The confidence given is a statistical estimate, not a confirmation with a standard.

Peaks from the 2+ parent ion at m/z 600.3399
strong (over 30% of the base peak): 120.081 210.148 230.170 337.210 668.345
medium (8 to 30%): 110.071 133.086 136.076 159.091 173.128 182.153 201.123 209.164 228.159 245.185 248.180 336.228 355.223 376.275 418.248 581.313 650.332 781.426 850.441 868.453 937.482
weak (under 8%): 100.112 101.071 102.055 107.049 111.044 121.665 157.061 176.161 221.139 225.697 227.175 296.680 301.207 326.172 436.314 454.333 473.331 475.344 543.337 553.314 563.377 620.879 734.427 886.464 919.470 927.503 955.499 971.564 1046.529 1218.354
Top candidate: [TMT6plex]-STYSLSSIL, very high
Modified residues: a TMT 6/10/11-plex tag on the N-terminus | Formula: C51[13C]4H91N10[15N]O18 | Calculated mass: 1198.6648 Da | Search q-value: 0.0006 | Residues the ladder does not order: S1-T2
Ion assignments:
mz,ion
136.076,immonium Y
227.175,y2-H2O+
230.170,tag ion
245.185,y2+
418.248,b2+
553.314,a3+
581.313,b3+
650.332,b4-H2O+
668.345,b4+
781.426,b5+
850.441,b6-H2O+
868.453,b6+
937.482,b7-H2O+
955.499,b7+

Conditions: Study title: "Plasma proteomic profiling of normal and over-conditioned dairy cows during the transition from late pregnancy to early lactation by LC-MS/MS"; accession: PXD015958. organism=Bos taurus. Experimental condition: strain: Holstein; material: blood plasma. Peptides were produced with trypsin as the protease. Instrument = Q Exactive Plus.